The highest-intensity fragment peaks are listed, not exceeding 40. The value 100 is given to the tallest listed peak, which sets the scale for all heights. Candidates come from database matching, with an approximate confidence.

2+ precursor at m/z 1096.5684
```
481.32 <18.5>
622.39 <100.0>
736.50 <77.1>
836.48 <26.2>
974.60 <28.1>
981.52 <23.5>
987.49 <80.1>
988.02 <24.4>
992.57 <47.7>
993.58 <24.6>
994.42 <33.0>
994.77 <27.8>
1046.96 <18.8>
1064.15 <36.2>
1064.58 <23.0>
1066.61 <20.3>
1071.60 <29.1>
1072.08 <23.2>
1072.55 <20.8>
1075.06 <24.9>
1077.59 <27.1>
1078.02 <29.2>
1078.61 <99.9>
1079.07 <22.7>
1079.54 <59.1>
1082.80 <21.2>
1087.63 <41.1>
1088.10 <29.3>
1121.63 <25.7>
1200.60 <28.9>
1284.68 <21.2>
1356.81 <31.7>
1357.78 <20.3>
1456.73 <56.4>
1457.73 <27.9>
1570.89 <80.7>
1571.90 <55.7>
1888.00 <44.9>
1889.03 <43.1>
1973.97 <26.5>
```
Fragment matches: y3 736.50, y6 1071.60, y7 1200.60, y9 1356.81, y11 1570.89, b3 622.39, b5 836.48, b7 992.57, b8 1121.63, b9 1284.68, b11 1456.73, b7-H2O 974.60, precursor-H2O^2 1087.63, b7 isotope 993.58, y9 isotope 1357.78, b11 isotope 1457.73, y11 isotope 1571.90
Candidate peptides:
1. (itraq8)-AMDTLGVEYGDK(itraq8)ER | 0.99
Modified residues: an iTRAQ 8-plex tag on the N-terminus and an iTRAQ 8-plex tag on K12 | Molecular formula: C80[13C]14H154N24[15N]2O31S | Calculated mass: 2191.1404 Da | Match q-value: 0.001 | Protein's organism: Mus musculus | Measured neutral mass: 2191.122 Da | Order not fixed by the main ion series: A1-D3, T4-L5, G6-V7, G10-D11, K12-R14

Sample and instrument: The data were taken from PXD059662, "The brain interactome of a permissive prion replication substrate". Source species: Mus musculus. The study asks whether bank vole prion protein (BVPrP), a near-universal prion acceptor, has a different protein interaction network than mouse PrP in brain. Brains of knock-in mice expressing BVPrP, wild-type mice and PrP knockout controls were crosslinked in vivo by formaldehyde perfusion, PrP complexes were immunoprecipitated, and interactomes were compared by iTRAQ-labelled mass spectrometry. Experimental condition: material: brain; treatment: in vivo formaldehyde crosslinking (transcardiac perfusion); extract: anti-PrP immunoprecipitation eluate (HuM-D18 Fab), tryptic peptides. For digestion, trypsin was used. Peptides were fragmented with CID and the spectra were recorded on Orbitrap Fusion. Fragments were measured at unit resolution, so match them within 0.5 m/z.